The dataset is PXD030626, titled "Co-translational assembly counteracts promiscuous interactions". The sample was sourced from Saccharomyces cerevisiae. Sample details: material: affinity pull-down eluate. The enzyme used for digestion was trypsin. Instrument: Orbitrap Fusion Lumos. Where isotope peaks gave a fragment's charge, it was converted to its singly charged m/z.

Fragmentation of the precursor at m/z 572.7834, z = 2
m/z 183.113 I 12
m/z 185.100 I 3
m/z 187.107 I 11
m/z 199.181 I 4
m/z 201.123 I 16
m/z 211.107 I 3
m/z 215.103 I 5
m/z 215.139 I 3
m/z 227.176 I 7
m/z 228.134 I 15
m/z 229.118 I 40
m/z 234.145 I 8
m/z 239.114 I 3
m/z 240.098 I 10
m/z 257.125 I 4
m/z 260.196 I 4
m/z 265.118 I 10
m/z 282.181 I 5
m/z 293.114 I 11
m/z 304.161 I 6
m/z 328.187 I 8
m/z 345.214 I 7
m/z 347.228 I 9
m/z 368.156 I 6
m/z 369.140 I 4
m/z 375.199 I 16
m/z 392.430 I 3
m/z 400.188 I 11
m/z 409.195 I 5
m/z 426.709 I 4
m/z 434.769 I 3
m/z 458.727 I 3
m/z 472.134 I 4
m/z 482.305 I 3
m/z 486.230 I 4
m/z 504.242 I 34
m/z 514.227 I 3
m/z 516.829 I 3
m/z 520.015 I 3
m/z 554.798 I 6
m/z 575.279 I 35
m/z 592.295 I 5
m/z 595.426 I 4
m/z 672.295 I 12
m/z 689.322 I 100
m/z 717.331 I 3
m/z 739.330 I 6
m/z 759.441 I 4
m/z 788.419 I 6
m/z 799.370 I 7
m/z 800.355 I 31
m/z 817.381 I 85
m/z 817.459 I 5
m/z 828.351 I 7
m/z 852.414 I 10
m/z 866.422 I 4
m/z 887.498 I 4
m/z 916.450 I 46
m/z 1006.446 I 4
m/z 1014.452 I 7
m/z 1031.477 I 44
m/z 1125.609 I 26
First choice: LDVQNAEAER
Confidence: 99%
Molecular formula: C46H77N15O19; Theoretical neutral mass: 1143.5520 Da; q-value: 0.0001; Protein match: DNA repair protein RAD50 (RAD50, P12753); Location: 1048-1057; Species: Saccharomyces cerevisiae; Order not fixed by the main ion series: E9-R10
Marked peaks: 187.11 [int(DV-CO)] | 201.12 [a2] | 211.11 [b2-H2O] | 215.10 [int(DV)] | 228.13 [int(VQ)] | 229.12 [b2] | 304.16 [y2] | 328.19 [b3] | 375.20 [y3] | 400.19 [y7-H2O++] | 409.20 [y7++] | 458.73 [y8++] | 486.23 [y4-H2O] | 504.24 [y4] | 575.28 [y5] | 672.30 [y6-NH3] | 689.32 [y6] | 799.37 [y7-H2O] | 800.36 [y7-NH3] | 817.38 [y7] | 916.45 [y8] | 1014.45 [y9-NH3] | 1031.48 [y9]